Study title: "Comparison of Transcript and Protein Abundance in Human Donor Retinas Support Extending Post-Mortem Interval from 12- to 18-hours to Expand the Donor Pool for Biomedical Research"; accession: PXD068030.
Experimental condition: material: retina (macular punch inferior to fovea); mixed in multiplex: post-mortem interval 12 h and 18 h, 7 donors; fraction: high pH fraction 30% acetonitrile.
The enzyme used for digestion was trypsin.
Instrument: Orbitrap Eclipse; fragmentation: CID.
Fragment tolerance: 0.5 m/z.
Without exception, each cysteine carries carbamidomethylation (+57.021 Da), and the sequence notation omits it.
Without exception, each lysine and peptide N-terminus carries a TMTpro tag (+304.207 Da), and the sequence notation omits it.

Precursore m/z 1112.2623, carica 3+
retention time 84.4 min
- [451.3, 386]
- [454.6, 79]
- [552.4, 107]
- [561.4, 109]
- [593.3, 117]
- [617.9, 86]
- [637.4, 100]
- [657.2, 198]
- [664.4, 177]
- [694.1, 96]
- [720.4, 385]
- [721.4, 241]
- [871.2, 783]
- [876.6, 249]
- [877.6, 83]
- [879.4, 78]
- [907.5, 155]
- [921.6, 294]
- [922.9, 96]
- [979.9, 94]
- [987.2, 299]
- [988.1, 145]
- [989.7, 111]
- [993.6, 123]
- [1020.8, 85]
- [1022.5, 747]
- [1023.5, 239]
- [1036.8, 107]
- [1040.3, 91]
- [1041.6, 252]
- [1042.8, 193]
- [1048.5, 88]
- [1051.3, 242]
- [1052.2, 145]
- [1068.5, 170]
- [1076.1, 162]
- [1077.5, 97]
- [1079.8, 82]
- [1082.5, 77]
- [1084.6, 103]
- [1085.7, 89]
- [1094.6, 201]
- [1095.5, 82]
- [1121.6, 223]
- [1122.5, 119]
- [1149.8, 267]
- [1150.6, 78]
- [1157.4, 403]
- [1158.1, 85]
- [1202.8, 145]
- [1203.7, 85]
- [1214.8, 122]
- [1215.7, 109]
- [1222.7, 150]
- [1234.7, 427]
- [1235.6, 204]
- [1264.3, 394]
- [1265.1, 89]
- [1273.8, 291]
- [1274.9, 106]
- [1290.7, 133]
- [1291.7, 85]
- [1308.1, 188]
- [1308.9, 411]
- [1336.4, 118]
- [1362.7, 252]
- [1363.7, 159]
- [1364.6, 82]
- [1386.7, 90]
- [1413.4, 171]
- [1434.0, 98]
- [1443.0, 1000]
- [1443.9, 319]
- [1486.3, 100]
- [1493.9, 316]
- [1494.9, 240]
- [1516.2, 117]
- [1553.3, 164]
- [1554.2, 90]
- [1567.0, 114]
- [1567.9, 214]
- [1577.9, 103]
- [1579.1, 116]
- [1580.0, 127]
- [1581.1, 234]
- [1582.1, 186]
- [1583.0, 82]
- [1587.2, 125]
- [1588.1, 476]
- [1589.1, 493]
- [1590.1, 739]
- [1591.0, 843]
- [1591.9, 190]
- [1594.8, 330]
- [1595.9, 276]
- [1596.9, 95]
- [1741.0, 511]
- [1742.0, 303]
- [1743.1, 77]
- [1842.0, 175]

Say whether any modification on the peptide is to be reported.
No, there is none to report.

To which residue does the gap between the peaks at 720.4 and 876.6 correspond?
Observed difference: 156.2. Matching residue: arginine (R). Residue mass: 156.1.

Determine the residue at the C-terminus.
Lysine [K].

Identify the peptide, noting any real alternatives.
1. GSGSAGWDVIQMTPQEIAVNLRPGDK [99%]

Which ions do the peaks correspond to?
b25²⁺ (1443.0) | y13²⁺ (871.2) | b8 (1022.5) | y13 (1741.0) | b10 (1234.7) | y18²⁺ (1157.4) | y1 (451.3) | y4 (720.4) | b13 (1594.8) | b12 (1493.9) | y13 isotope (1742.0) | y15²⁺ (987.2) | y14²⁺ (921.6) | y9 (1273.8) | b13 isotope (1595.9) | b11 (1362.7) | y5 (876.6) | y16²⁺ (1051.3) | b12 isotope (1494.9) | b8 isotope (1023.5) | b9 (1121.6) | b10 isotope (1235.6) | b22²⁺ or y20²⁺ (1308.1) | b5 (664.4) | y14 (1842.0) | b11 isotope (1363.7) | b7 (907.5) | y8 (1202.8) | y19²⁺ (1214.8) | b9 isotope (1122.5) | y21²⁺ (1336.4) | b4 (593.3) | y6 (989.7) | y9 isotope (1274.9) | y9²⁺ (637.4) | y10²⁺ (694.1) | y8 isotope (1203.7) | y5 isotope (877.6) | b7²⁺ (454.6) | a7 (879.4)

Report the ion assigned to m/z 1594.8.
m/z 1594.8 represents b13, namely the first 13 residues (GSGSAGWDVIQMT), charge 1+.

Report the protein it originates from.
Integrin beta-5 (ITGB5, P18084), residues 98 to 123.